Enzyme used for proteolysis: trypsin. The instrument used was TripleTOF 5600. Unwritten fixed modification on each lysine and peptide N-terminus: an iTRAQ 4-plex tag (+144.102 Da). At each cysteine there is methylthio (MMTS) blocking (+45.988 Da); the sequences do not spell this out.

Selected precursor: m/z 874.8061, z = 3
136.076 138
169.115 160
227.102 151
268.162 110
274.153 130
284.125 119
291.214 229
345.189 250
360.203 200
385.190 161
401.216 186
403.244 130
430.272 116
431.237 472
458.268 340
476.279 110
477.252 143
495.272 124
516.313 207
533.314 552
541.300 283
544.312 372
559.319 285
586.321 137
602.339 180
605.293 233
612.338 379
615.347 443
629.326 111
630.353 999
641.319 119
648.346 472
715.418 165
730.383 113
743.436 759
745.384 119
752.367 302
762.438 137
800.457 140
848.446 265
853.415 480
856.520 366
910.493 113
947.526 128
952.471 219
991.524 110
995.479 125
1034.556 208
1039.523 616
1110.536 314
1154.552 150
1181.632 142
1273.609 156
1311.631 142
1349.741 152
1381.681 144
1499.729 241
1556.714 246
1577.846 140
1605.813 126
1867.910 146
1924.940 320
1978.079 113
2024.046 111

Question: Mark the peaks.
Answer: 136.076: Y immonium | 227.102: int(PE) | 268.162: int(PLG) | 274.153: b1 | 345.189: b2 | 430.272: a3 | 458.268: b3 | 541.300: b4-18 | 559.319: b4 | 605.293: y7 | 612.338: b5-18 | 630.353: b5 | 743.436: b6 | 752.367: y8 | 853.415: y9 | 856.520: b7 | 952.471: y10 | 1039.523: y11 | 1110.536: y12 | 1273.609: y13 | 1499.729: y15 | 1556.714: y16

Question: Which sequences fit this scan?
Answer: EAITALLPLGPEYASVTFGAGGSTR
Match confidence: firm
Not ruled out: none in contention

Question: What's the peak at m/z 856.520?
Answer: The signal at m/z 856.520 is annotated b7: the first 7 residues (EAITALL), charge 1+.

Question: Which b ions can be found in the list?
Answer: b1, b2, b3, b4, b5, b6 and b7.